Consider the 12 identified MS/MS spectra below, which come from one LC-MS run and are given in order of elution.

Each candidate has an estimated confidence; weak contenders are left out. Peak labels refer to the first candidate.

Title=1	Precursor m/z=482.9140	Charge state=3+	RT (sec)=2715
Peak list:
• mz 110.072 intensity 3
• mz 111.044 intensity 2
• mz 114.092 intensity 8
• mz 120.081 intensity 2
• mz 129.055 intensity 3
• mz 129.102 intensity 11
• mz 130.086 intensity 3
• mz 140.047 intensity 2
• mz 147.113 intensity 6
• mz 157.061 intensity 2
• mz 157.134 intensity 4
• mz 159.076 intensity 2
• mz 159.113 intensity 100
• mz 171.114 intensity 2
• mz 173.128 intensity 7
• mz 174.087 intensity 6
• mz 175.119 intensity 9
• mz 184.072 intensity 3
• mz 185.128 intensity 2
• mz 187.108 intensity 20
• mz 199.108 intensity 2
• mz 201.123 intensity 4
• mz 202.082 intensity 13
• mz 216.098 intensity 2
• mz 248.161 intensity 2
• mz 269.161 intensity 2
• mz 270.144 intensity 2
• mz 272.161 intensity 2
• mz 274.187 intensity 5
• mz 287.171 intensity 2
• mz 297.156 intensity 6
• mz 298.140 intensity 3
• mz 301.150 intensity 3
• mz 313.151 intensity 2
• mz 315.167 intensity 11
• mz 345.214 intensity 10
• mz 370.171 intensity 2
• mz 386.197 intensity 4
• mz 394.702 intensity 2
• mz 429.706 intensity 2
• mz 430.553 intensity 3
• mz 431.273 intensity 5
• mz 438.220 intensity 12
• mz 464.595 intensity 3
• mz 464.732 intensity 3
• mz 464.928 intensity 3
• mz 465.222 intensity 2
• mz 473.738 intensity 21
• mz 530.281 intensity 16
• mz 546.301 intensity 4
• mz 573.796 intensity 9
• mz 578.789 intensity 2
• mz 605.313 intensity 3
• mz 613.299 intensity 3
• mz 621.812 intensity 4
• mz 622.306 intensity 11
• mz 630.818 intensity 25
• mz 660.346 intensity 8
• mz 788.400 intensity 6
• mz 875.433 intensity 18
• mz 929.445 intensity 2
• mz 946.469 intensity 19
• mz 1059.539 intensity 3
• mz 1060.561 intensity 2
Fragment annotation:
  157.134 internal LA-CO
  159.076 internal AS
  159.113 a2
  173.128 internal SL-CO
  174.087 internal NS-CO
  175.119 y1
  184.072 internal NS-H2O
  185.128 internal LA
  187.108 b2
  201.123 internal SL
  202.082 internal NS
  216.098 internal SQ
  272.161 internal SLA
  297.156 internal NSL-H2O
  301.150 b3
  315.167 internal NSL
  370.171 b4-H2O
  394.702 y6++
  429.706 y7-NH3++
  431.273 y3
  438.220 y7++
  464.732 y8-H2O++
  465.222 y8-NH3++
  473.738 y8++
  530.281 y9++
  546.301 y4
  573.796 y10++
  621.812 y11-H2O++
  622.306 y11-NH3++
  630.818 y11++
  660.346 y5
  788.400 y6
  875.433 y7
  929.445 y8-NH3
  946.469 y8
Best hit: SVNSLASQNDQKR, 0.99

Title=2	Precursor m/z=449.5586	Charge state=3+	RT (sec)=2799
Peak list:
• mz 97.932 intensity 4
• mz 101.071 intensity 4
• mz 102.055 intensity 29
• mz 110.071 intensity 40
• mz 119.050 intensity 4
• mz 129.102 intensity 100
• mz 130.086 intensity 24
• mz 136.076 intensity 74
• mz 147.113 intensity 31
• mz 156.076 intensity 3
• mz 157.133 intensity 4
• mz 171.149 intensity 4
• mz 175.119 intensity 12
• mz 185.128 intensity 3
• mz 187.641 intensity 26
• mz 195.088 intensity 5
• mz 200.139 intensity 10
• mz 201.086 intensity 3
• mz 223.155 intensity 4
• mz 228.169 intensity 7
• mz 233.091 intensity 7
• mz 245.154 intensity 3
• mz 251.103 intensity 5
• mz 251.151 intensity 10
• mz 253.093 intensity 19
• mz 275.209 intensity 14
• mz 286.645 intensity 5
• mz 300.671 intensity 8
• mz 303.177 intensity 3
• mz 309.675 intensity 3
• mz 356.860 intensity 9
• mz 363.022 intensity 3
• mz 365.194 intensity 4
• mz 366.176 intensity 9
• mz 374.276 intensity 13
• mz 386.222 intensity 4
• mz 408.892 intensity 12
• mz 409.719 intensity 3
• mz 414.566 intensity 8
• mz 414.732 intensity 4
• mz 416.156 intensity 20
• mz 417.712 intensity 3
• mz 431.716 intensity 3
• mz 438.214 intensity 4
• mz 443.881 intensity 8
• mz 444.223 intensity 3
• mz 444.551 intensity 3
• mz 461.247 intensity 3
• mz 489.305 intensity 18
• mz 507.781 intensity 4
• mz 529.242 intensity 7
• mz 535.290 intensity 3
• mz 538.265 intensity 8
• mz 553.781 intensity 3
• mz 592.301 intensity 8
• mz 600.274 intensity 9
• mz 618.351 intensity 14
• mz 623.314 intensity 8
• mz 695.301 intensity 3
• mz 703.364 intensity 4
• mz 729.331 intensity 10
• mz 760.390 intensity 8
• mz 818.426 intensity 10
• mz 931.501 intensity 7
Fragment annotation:
  102.055 imm. E
  110.071 imm. H
  129.102 y1-H2O
  130.086 y1-NH3
  136.076 imm. Y
  147.113 y1
  157.133 internal LA-CO
  185.128 internal LA
  187.641 y3++
  201.086 internal AE
  223.155 internal HL-CO
  228.169 internal VK
  245.154 y4++
  251.103 a2
  251.151 internal HL
  253.093 internal DH
  275.209 y2
  300.671 y5-H2O++
  309.675 y5++
  356.860 y9+++
  365.194 y6-H2O++
  366.176 internal DHL
  374.276 y3
  409.719 y7++
  416.156 b3
  443.881 parent-NH3+++
  489.305 y4
  529.242 b4
  592.301 y10++
  600.274 b5
  618.351 y5
  729.331 b6
  818.426 y7
  931.501 y8
Best hit: YDHLAEEDVKK, 0.99

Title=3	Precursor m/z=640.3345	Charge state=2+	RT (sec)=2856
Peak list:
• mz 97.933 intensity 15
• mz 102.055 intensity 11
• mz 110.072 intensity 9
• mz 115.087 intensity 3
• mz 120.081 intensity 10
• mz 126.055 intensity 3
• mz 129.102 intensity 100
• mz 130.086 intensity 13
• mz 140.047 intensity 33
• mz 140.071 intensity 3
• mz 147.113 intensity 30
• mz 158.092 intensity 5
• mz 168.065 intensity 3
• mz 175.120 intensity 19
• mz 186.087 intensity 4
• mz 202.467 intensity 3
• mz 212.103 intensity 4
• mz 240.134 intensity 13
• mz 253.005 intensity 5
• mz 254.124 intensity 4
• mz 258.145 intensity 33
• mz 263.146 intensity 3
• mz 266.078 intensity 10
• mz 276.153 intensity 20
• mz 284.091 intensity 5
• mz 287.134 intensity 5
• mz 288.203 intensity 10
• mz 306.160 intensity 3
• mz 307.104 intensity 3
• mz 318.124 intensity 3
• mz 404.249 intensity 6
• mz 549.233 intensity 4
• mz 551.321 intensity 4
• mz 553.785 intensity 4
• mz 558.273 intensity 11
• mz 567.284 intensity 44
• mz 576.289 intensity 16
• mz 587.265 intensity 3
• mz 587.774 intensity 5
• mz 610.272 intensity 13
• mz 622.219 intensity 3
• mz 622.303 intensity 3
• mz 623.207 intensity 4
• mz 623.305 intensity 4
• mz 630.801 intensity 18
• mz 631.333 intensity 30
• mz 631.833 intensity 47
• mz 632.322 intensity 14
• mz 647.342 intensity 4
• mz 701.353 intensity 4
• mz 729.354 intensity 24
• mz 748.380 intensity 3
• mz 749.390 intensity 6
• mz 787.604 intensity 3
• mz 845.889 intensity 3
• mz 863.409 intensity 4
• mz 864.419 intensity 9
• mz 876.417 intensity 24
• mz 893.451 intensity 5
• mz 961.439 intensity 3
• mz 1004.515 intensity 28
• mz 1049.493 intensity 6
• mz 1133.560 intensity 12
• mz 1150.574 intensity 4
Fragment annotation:
  102.055 imm. E
  120.081 imm. F
  129.102 y1-H2O
  130.086 y1-NH3
  147.113 y1
  254.124 b2-NH3
  258.145 y2-H2O
  276.153 y2
  404.249 y3
  551.321 y4
  558.273 b9-H2O++
  567.284 b9++
  631.333 parent-H2O++
  631.833 parent-NH3++
  701.353 a6
  729.354 b6
  876.417 b7
  1004.515 b8
  1133.560 b9
Best hit: NRLSEEFKEK, 0.90

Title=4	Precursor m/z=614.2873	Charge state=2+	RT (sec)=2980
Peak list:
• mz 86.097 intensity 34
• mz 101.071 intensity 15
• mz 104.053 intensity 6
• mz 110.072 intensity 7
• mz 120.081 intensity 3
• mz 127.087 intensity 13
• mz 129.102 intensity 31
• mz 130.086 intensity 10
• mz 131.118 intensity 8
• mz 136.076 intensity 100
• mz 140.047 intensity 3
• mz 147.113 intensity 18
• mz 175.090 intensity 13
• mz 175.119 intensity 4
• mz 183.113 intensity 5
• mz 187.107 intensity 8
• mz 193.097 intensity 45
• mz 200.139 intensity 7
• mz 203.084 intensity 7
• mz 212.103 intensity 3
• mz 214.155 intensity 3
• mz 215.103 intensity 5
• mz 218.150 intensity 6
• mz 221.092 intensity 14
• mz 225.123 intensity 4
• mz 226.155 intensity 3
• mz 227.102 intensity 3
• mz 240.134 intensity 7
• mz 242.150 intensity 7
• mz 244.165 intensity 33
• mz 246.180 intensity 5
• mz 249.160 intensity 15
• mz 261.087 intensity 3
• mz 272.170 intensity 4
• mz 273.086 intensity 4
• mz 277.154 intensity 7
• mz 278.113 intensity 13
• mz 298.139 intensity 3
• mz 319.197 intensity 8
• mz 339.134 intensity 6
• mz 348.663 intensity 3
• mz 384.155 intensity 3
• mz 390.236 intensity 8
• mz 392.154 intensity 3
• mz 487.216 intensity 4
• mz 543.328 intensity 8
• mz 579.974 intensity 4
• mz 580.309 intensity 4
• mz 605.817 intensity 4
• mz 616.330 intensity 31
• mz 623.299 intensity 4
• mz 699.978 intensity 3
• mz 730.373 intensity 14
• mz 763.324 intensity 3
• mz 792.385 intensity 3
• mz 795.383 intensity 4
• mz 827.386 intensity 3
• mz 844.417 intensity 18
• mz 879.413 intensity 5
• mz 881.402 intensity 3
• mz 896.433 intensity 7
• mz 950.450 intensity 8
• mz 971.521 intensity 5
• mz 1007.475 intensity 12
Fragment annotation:
  129.102 y1-H2O
  130.086 y1-NH3
  136.076 imm. Y
  147.113 y1
  193.097 a2
  200.139 y2-H2O
  203.084 b2-H2O
  212.103 internal NP
  218.150 y2
  221.092 b2
  227.102 internal PE
  278.113 internal YN
  298.139 internal PEA
  319.197 y3
  384.155 b3
  390.236 y4
  392.154 internal YNN
  616.330 y6
  730.373 y7
  827.386 y8-NH3
  844.417 y8
  1007.475 y9
Best hit: GYYNNPEATAK, 0.99

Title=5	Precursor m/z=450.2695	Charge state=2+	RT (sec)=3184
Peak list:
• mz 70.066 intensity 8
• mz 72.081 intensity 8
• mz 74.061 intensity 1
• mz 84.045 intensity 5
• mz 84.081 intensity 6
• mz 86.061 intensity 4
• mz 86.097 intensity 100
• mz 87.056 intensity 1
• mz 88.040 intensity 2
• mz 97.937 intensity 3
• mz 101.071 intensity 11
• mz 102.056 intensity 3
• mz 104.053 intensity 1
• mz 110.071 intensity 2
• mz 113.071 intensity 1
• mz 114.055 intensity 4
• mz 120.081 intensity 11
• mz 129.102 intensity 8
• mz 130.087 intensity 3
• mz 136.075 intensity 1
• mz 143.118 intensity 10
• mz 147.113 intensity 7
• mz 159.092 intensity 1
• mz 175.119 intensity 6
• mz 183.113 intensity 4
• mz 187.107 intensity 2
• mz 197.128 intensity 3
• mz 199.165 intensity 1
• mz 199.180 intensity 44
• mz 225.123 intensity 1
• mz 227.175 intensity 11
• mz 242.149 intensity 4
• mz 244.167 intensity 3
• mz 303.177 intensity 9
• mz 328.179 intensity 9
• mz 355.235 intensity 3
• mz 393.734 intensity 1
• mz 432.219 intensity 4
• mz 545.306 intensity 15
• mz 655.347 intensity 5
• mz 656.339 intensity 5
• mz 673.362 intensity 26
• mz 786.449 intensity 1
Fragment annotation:
  84.045 imm. E-H2O
  86.097 imm. L/I
  101.071 imm. Q
  102.056 imm. E
  175.119 y1
  199.180 a2
  227.175 b2
  242.149 internal IQ
  303.177 y2
  328.179 y5-H2O++
  355.235 b3
  432.219 y3
  545.306 y4
  655.347 y5-H2O
  656.339 y5-NH3
  673.362 y5
  786.449 y6
Best hit: IIQLEQR, 0.99

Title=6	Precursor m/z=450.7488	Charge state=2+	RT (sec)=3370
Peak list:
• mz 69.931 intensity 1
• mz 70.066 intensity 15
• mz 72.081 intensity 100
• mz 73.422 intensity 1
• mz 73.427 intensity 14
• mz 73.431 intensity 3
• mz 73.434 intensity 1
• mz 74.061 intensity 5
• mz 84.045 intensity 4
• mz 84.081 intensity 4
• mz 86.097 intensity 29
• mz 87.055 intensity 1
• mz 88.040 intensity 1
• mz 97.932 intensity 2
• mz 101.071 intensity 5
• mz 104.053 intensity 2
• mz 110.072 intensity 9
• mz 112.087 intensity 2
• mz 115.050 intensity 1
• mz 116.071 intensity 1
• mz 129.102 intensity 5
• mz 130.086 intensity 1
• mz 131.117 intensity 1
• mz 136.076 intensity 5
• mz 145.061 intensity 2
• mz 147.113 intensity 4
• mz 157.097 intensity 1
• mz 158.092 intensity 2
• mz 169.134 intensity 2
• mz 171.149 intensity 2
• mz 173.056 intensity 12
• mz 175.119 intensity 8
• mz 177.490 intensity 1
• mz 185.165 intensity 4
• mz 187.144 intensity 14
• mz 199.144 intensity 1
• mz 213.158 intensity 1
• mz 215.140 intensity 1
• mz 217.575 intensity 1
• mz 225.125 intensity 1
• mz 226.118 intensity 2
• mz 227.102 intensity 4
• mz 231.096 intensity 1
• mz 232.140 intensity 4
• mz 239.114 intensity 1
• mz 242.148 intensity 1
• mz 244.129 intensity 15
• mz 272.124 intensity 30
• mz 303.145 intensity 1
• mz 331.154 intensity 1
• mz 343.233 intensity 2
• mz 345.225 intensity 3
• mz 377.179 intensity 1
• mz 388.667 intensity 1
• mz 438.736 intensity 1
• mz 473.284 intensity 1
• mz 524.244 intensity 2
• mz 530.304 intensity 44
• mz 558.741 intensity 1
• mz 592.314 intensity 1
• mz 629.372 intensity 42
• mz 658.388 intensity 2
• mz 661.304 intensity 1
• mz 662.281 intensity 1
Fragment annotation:
  72.081 imm. V
  84.045 imm. Q-NH3
  86.097 imm. L/I
  88.040 a1
  101.071 imm. Q
  112.087 imm. R-NH3
  129.102 internal GV-CO
  145.061 a2
  157.097 internal GV
  158.092 y1-NH3
  171.149 internal VV-CO
  173.056 b2
  175.119 y1
  199.144 internal VV
  232.140 y2
  242.148 internal QL
  244.129 a3
  272.124 b3
  345.225 y3
  473.284 y4
  530.304 y5
  629.372 y6
Best hit: DGVVGQLGR, 0.99

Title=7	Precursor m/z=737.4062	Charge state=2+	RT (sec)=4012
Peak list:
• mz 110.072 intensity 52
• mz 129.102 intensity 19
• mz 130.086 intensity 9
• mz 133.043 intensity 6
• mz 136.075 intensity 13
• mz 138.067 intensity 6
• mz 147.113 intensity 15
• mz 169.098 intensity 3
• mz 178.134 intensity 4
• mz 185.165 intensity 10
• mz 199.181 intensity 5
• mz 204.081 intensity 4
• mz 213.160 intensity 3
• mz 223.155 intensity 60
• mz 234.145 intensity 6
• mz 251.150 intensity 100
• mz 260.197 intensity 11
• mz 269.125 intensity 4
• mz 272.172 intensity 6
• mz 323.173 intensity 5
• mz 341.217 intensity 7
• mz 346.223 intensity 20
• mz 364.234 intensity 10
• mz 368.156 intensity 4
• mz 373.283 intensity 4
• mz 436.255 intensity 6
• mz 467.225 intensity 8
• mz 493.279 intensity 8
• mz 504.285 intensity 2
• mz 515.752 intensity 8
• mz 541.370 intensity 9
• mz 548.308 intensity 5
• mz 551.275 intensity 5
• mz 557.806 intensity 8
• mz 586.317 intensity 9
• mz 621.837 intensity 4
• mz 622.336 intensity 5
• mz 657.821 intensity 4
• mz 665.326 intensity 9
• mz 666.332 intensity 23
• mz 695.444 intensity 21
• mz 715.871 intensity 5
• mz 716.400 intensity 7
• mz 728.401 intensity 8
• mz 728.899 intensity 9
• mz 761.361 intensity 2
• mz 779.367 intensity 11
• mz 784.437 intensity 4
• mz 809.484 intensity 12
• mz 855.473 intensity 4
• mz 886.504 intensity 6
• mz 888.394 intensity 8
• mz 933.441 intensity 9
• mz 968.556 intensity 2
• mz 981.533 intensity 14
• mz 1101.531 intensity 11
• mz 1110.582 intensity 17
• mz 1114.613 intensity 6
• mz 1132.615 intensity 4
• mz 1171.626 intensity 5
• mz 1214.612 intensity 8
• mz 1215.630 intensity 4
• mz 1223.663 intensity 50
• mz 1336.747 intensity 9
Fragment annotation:
  110.072 imm. H
  129.102 y1-H2O
  130.086 y1-NH3
  147.113 y1
  169.098 internal PA
  223.155 a2
  251.150 b2
  260.197 y2
  269.125 internal NPG
  323.173 internal PGPA
  346.223 b3-H2O
  364.234 b3
  373.283 y3
  436.255 internal PGPAI
  467.225 b9++
  493.279 b4
  515.752 b10++
  541.370 y5
  551.275 b11++
  665.326 b6
  695.444 y7
  728.401 parent-H2O++
  728.899 parent-NH3++
  761.361 b7-H2O
  779.367 b7
  809.484 y8
  933.441 b9
  981.533 y10
  1101.531 b11
  1110.582 y11
  1214.612 b12
  1223.663 y12
  1336.747 y13
Best hit: HLLEGDNPGPAIIK, 0.99

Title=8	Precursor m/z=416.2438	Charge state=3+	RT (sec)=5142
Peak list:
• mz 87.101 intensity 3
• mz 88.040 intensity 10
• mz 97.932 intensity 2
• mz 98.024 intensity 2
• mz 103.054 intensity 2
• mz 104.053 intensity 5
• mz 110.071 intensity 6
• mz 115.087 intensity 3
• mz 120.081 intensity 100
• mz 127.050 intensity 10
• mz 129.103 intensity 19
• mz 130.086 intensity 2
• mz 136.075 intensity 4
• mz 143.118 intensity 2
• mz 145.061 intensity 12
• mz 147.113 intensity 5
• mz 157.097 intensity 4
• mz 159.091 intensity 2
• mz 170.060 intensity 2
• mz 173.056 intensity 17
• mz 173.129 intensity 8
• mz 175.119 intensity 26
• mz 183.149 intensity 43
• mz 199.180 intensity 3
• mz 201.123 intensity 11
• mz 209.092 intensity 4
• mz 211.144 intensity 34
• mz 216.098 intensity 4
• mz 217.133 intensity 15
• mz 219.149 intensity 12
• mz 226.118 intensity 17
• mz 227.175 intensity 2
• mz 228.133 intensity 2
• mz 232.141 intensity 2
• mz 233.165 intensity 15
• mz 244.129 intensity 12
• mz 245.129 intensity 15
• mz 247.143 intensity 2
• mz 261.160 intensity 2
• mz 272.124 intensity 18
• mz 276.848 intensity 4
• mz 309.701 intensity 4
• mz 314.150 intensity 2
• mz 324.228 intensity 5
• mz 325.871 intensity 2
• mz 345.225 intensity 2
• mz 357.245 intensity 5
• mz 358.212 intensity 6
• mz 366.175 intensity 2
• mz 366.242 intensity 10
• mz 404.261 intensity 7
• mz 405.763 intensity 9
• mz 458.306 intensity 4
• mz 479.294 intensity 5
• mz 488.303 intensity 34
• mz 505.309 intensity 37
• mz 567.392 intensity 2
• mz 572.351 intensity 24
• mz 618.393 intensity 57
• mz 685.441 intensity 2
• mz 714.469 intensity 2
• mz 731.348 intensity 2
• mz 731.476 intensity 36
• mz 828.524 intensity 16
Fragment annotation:
  88.040 a1
  120.081 imm. F
  129.103 internal GV-CO
  145.061 a2
  157.097 internal GV
  173.056 b2
  175.119 y1
  183.149 internal PL-CO
  199.180 internal LL-CO
  211.144 internal PL
  217.133 internal FP-CO
  219.149 internal VF-CO
  227.175 internal LL
  244.129 a3
  245.129 internal FP
  247.143 internal VF
  272.124 b3
  309.701 y5++
  324.228 internal PLL
  325.871 y8+++
  358.212 internal FPL
  366.242 y6++
  404.261 y3
  405.763 y7-H2O++
  479.294 y8-H2O++
  488.303 y8++
  505.309 y4
  618.393 y5
  731.476 y6
  828.524 y7
Best hit: DGVFPLLTTKR, 0.99

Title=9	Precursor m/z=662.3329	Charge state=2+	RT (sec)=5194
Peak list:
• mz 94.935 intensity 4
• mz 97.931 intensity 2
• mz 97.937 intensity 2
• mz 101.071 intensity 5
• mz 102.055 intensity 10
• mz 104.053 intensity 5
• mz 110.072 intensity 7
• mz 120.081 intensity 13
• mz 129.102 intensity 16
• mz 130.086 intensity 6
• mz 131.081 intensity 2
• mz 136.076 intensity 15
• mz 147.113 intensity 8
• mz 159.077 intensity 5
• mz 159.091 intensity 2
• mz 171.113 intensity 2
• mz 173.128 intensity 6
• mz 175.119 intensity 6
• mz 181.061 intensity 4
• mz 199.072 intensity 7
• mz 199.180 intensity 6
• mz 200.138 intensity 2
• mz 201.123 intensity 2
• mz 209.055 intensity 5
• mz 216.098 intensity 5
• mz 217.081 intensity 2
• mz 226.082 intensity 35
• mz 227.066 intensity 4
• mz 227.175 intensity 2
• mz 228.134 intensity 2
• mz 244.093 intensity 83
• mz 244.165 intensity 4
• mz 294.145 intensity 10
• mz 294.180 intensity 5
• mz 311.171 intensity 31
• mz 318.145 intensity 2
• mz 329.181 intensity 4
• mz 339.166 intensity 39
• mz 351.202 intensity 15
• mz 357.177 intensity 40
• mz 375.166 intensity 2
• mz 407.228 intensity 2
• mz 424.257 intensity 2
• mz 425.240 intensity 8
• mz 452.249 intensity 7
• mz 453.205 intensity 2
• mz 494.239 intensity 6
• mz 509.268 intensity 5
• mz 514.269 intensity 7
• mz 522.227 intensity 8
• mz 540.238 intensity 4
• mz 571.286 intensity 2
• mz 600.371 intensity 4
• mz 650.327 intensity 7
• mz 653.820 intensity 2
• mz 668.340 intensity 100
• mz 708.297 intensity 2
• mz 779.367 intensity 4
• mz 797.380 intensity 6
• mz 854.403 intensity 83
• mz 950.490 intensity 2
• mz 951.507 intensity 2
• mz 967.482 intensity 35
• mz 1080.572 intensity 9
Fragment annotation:
  102.055 a1
  120.081 imm. F
  129.102 y1-H2O
  130.086 y1-NH3
  136.076 imm. Y
  147.113 y1
  171.113 internal LG
  199.180 internal LL-CO
  200.138 internal NL-CO
  216.098 a2
  226.082 b2-H2O
  227.066 b2-NH3
  227.175 internal LL
  228.134 internal NL
  244.093 b2
  294.180 y2
  318.145 internal PGY
  329.181 a3
  339.166 b3-H2O
  351.202 y3
  357.177 b3
  375.166 internal PGYG
  452.249 b4-H2O
  509.268 b5-H2O
  514.269 y4
  571.286 y5
  653.820 parent-NH3++
  668.340 y6
  779.367 y7-H2O
  797.380 y7
  854.403 y8
  967.482 y9
  1080.572 y10
Best hit: ENLLGEPGYGFK, 0.99

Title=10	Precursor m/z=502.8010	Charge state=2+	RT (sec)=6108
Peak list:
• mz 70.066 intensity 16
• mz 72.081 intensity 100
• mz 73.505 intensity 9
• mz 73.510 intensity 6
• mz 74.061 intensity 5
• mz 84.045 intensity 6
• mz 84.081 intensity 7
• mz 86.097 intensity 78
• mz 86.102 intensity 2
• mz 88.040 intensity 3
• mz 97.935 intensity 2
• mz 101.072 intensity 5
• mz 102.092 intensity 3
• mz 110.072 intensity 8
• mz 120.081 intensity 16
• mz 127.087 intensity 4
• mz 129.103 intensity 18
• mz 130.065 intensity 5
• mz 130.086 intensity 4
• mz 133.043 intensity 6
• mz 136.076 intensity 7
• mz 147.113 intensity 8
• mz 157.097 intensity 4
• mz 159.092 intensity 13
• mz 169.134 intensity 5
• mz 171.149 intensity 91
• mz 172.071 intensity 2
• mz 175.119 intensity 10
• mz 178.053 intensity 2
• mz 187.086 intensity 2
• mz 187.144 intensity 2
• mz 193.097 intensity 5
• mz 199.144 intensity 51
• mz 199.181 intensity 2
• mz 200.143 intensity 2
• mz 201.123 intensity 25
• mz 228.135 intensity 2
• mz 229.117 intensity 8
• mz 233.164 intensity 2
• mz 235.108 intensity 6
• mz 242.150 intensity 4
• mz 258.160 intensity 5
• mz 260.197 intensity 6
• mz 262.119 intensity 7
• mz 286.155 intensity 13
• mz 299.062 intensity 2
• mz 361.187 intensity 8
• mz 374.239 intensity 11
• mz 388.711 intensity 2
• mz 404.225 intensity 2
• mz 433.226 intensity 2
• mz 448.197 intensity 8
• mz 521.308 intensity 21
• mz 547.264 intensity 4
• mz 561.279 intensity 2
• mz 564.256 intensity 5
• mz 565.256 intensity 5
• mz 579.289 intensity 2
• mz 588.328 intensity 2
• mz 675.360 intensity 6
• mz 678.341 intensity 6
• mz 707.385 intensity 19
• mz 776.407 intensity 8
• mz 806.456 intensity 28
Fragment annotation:
  72.081 imm. V
  84.081 imm. K-NH3
  86.097 imm. L/I
  120.081 imm. F
  129.103 y1-H2O
  130.086 y1-NH3
  147.113 y1
  159.092 imm. W
  171.149 a2
  199.144 b2
  228.135 internal NI
  258.160 internal VW-CO
  260.197 y2
  262.119 internal FN
  286.155 internal VW
  374.239 y3
  433.226 internal VWF
  448.197 internal WFN
  521.308 y4
  547.264 internal VWFN
  561.279 internal WFNI
  707.385 y5
  806.456 y6
Best hit: VVVWFNIK, 0.99

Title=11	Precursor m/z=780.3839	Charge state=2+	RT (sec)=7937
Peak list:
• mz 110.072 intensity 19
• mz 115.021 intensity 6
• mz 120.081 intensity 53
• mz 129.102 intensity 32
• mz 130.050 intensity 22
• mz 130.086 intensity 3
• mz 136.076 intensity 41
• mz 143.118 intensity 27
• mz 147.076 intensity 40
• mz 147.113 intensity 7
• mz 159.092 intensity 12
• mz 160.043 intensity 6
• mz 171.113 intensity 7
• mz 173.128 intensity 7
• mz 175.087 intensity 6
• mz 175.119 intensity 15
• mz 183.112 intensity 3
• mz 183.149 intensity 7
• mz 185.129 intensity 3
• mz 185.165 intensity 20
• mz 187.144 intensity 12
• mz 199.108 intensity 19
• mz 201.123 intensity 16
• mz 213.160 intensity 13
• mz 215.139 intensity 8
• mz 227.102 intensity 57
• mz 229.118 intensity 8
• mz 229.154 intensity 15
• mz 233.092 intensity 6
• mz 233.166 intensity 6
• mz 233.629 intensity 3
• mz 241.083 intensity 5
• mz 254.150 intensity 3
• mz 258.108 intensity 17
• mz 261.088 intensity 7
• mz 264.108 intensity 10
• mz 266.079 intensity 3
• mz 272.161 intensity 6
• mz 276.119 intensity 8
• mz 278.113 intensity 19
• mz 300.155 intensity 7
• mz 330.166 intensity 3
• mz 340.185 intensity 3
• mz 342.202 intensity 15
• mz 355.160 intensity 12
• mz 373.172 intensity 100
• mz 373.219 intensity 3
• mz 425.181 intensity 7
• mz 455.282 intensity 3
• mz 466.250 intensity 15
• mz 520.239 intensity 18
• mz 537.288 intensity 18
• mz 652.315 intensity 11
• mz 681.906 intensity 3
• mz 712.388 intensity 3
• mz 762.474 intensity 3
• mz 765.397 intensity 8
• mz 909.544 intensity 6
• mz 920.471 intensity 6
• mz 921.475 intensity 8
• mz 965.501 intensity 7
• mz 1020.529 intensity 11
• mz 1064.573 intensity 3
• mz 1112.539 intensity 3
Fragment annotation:
  120.081 imm. F
  130.050 y1-NH3
  136.076 imm. Y
  147.076 y1
  173.128 internal LS-CO
  183.112 internal LS-H2O
  185.165 a2
  199.108 internal PE-CO
  201.123 internal LS
  213.160 b2
  227.102 internal PE
  229.118 internal VE
  258.108 y2-H2O
  276.119 y2
  330.166 internal ELS
  342.202 b3
  355.160 y3-H2O
  373.172 y3
  455.282 b4
  520.239 y4
  712.388 b7-H2O
Best hit: IVELSTSYFFPEQ, 0.99

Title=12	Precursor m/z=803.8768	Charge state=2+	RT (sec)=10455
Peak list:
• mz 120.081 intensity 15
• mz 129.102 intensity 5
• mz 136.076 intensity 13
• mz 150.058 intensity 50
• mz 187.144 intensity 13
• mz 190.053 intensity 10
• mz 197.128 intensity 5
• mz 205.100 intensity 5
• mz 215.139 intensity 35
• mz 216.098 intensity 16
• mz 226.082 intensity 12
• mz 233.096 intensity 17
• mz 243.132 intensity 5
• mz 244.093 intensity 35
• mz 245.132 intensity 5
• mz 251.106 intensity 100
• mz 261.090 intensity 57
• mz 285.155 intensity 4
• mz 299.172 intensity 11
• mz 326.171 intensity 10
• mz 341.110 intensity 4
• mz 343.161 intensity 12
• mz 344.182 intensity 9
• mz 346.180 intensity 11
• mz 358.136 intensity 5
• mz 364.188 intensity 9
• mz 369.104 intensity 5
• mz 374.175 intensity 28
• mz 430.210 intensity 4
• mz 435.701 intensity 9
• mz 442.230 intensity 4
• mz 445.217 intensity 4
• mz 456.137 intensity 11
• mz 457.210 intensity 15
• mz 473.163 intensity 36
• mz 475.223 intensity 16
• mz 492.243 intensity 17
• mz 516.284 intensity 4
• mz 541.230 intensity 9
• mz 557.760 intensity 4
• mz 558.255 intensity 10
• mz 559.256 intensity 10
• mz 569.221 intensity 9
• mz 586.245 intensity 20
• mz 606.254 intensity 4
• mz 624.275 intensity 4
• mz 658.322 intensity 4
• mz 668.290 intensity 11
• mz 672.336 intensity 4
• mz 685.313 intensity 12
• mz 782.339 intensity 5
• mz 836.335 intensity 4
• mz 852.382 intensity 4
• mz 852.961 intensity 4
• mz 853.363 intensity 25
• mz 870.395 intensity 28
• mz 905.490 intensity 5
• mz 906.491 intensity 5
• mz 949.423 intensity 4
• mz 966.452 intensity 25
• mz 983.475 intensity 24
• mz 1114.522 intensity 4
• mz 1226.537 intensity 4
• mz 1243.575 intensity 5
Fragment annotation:
  150.058 y1
  187.144 internal LT-CO
  197.128 internal LT-H2O
  215.139 internal LT
  216.098 a2
  226.082 b2-H2O
  233.096 y2-H2O
  243.132 internal EL
  244.093 b2
  245.132 internal IM
  251.106 y2
  261.090 internal ME
  285.155 internal VNA
  299.172 internal NAI
  326.171 internal ELT-H2O
  341.110 b3-NH3
  343.161 internal NDI
  344.182 internal ELT
  346.180 y3-H2O
  358.136 b3
  364.188 y3
  374.175 internal IME
  430.210 internal NAIM
  442.230 internal NDIV
  456.137 b4-NH3
  473.163 b4
  475.223 y4-H2O
  558.255 a5
  569.221 b5-NH3
  586.245 b5
  624.275 y5
  668.290 b6-NH3
  685.313 b6
  782.339 b7-NH3
  852.382 b8-H2O
  853.363 b8-NH3
  870.395 b8
  966.452 b9-NH3
  983.475 b9
  1114.522 b10
  1226.537 b11-NH3
  1243.575 b11
Best hit: NENDIVNAIMELTM, 0.99

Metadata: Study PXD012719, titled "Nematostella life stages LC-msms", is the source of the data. Organism(s): Nematostella vectensis. The digestion used trypsin. How were the spectra acquired? On Q Exactive, using HCD.